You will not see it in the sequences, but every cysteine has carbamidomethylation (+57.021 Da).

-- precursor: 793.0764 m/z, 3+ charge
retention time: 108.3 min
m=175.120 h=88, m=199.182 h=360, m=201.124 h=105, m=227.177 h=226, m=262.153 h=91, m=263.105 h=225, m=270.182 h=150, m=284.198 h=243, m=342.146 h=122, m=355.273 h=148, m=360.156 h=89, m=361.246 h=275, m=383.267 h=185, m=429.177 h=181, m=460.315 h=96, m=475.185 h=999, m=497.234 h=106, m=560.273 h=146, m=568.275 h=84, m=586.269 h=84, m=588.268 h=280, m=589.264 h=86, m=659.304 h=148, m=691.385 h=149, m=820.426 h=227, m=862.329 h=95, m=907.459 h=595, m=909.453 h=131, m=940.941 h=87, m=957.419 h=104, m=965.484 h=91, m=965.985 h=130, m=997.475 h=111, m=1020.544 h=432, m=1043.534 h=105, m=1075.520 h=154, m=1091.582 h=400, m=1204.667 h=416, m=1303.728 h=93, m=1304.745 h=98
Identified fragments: y3 +TLK 361.246, y4 +V 460.315, y6 +CA 691.385, y7 +E 820.426, y8 +S 907.459, y9 +L 1020.544, y10 +A 1091.582, y11 +L 1204.667, y12 +V 1303.728, b3 +[-17.0265]-QTF 360.156, b4 +D 475.185, b5 +L 588.268, b6 +A 659.304, b3-H2O 342.146, a5 560.273, int(TV) 201.124, int(FD) 263.105, int(VLA) 284.198
Leading candidate: [-17.0265]-QTFDLADAQTVLALSECAVTLK, high
Elemental formula: C104H169N25O36S
Error: +8.0 ppm
Share of listed intensity explained: 64%
Cleavages seen: 13 of 21
Species: Homo sapiens
Residues whose order the peaks leave open: Q1-F3, D7-T10, C17-A18, T20-K22

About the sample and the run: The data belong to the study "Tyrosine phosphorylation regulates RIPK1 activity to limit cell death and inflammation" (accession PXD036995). The analysed material came from Homo sapiens. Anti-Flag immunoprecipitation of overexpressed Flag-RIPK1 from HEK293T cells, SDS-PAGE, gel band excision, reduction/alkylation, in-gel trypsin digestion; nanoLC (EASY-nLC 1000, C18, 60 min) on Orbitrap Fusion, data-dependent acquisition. Sample details: strain: HEK293T; material: cells; genotype: overexpression of Flag-tagged human RIPK1; treatment: anti-Flag pull-down of Flag-RIPK1; extract: anti-Flag immunoprecipitate, in-gel tryptic digest. Digestion: trypsin. MS/MS on Orbitrap Fusion, fragmentation by HCD.